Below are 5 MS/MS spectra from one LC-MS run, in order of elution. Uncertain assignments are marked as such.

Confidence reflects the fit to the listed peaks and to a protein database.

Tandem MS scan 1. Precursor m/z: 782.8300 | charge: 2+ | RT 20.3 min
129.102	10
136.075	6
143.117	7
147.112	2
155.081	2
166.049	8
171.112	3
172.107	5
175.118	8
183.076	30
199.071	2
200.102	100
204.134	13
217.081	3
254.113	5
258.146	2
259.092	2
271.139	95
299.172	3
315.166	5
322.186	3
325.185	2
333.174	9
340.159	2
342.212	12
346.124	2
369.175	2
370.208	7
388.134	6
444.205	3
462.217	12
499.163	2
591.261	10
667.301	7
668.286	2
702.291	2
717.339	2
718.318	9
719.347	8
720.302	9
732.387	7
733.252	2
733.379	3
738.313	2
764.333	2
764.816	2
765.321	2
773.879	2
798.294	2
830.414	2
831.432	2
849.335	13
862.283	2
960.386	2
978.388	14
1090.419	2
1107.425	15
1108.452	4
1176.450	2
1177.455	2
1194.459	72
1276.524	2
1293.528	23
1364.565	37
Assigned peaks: y(1)+ 147.112 | y(2)+ 204.134 | y(3)+ 333.174 | y(4)+ 462.217 | y(5)+ 591.261 | y(6)+ 720.302 | y(8)+ 978.388 | y(9)+ 1107.425 | y(10)+ 1194.459 | y(11)+ 1293.528 | y(12)+ 1364.565 | b(2)+ 200.102 | b(3)+ 271.139 | b(4)+ 370.208 | y(1)-H2O+ 129.102 | y(3)-H2O+ 315.166 | y(4)-H2O+ 444.205 | y(6)-H2O+ 702.291 | y(10)-H2O+ 1176.450 | b(2)-NH3+ 183.076 | b(3)-NH3+ 254.113 | a(2)+ 172.107 | a(4)+ 342.212 | internal AV-CO 143.117 | internal AV 171.112 | internal SE-H2O 199.071 | internal SE 217.081 | internal EE 259.092 | internal QAV 299.172 | internal SEE 346.124 | internal EEE 388.134 | y(10)-H2O+ iso1 1177.455
ID: AQAVSEEEEEEEGK via the M+1 peak
Assignment confidence: 90%
Monoisotopic mass: 1562.6584 Da
Measured neutral mass: 1563.645 Da (M+1 peak)

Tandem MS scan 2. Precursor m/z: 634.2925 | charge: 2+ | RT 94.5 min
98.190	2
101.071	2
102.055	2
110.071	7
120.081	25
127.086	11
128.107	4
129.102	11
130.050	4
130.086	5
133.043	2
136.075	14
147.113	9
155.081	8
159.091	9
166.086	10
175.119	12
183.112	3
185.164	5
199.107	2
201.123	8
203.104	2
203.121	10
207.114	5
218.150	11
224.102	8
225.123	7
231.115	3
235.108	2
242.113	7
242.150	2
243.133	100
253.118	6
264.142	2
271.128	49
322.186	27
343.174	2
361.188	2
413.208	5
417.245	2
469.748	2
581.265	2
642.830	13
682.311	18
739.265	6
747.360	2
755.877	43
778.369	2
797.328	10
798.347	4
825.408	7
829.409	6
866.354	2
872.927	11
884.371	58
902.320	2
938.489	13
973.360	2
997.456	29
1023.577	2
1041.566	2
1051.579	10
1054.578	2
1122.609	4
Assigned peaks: y(1)+ 175.119 | y(2)+ 322.186 | y(5)+ 581.265 | y(6)+ 682.311 | y(8)+ 884.371 | y(9)+ 997.456 | b(2)+ 271.128 | y(8)-H2O+ 866.354 | b(2)-H2O+ 253.118 | a(1)+ 130.050 | a(2)+ 243.133 | internal IS-H2O 183.112 | internal IS 201.123 | F immonium 120.081
ID: (ac)-DIISDTSGDFR
Assignment confidence: 99%
Monoisotopic mass: 1266.5728 Da
Measured neutral mass: 1266.570 Da

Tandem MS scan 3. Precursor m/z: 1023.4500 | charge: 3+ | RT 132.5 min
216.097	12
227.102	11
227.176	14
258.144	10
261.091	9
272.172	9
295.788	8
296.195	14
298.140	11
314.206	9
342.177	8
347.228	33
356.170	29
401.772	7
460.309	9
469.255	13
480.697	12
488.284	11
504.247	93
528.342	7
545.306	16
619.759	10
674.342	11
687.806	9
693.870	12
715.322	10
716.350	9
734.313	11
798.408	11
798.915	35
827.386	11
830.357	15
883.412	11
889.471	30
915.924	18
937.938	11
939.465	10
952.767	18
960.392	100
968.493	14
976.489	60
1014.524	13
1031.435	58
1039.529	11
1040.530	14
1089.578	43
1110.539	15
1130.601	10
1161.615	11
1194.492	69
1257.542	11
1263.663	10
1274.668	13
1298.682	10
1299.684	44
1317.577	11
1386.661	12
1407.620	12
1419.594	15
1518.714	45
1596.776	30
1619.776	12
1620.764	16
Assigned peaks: y(4)+ 504.247 | y(6)+ 734.313 | y(8)+ 960.392 | y(8)++ 480.697 | y(9)+ 1031.435 | y(10)+ 1194.492 | y(12)+ 1407.620 | b(3)+ 356.170 | b(4)+ 469.255 | b(6)+ 715.322 | b(7)+ 830.357 | b(13)+ 1419.594 | b(12)-H2O++ 619.759 | internal APE 298.140 | internal QNV 342.177
ID: AHFIMDDPAGNSYLQNVYAPEDDPEMK via the M+1 peak
Assignment confidence: 55%
Alternatives: AHFIMDDPAGNSYLQ(deam)NVYAPEDDPEMK (25%); AHFIMDDPAGNSYLQN(deam)VYAPEDDPEMK (5%)
Measured neutral mass: 3067.328 Da (M+1 peak)

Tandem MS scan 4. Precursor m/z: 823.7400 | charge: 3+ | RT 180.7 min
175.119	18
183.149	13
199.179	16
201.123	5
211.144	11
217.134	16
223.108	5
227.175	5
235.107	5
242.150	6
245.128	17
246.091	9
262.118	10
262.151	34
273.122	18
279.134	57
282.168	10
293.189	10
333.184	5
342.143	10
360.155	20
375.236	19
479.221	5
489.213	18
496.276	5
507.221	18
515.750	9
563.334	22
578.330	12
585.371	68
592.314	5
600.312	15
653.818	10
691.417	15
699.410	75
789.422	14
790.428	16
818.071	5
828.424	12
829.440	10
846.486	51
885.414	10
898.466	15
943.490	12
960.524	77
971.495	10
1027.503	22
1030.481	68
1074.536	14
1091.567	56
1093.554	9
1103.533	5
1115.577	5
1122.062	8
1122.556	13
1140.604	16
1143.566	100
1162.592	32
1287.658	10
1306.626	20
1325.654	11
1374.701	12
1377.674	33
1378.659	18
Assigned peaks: y(1)+ 175.119 | y(2)+ 262.151 | y(3)+ 375.236 | y(5)+ 585.371 | y(5)++ 293.189 | y(6)+ 699.410 | y(7)+ 846.486 | y(8)+ 960.524 | y(9)+ 1091.567 | y(10)+ 1162.592 | y(11)+ 1325.654 | b(5)+ 600.312 | b(7)+ 828.424 | b(9)+ 1030.481 | b(9)++ 515.750 | b(10)+ 1143.566 | b(11)+ 1306.626 | b(11)++ 653.818 | b(12)+ 1377.674 | b(15)++ 885.414 | y(2)-NH3+ 245.128 | y(8)-NH3+ 943.490 | y(9)-NH3+ 1074.536 | a(10)+ 1115.577 | internal PI-CO 183.149 | internal II-CO 199.179 | internal IS 201.123 | internal PI 211.144 | internal II 227.175 | internal YA 235.107 | internal MN 246.091 | internal NF 262.118
ID: KGWEVVESDLYAMNFNPIISR via the M+1 peak
Assignment confidence: 90%
Monoisotopic mass: 2467.2206 Da
Measured neutral mass: 2468.198 Da (M+1 peak)

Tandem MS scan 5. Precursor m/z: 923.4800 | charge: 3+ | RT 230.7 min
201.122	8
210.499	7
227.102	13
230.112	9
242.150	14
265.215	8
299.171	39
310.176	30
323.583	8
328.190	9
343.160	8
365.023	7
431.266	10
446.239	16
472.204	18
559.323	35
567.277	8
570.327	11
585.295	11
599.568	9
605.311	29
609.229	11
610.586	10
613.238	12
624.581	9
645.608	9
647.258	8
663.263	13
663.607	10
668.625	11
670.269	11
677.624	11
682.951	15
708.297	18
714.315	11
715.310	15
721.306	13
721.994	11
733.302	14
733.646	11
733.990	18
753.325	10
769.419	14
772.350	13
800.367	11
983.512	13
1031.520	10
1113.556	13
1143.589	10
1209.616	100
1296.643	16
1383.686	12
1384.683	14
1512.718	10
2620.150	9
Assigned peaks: y(2)+ 310.176 | y(4)+ 570.327 | y(6)+ 769.419 | y(8)+ 983.512 | y(10)+ 1209.616 | y(10)++ 605.311 | y(11)+ 1296.643 | y(12)+ 1383.686 | b(3)+ 299.171 | b(4)+ 446.239 | b(5)+ 559.323 | b(10)+ 1143.589 | internal PE 227.102 | internal IQ 242.150 | internal NDL 343.160 | internal IEND 472.204 | y(12)+ iso1 1384.683
ID: GIQFLIENDLLQSSPEDVAQFLYK via the M+1 peak
Assignment confidence: 85%
Monoisotopic mass: 2766.4116 Da
Measured neutral mass: 2767.418 Da (M+1 peak)

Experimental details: Material from Homo sapiens was analysed. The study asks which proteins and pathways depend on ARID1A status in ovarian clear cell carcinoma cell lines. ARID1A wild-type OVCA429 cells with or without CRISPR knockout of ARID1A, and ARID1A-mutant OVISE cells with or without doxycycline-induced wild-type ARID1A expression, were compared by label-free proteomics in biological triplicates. Conditions of this sample: material: cultured cells; medium: RPMI 1640 with 10% fetal calf serum. Protein digestion was performed with trypsin. The experiment used HCD for fragmentation.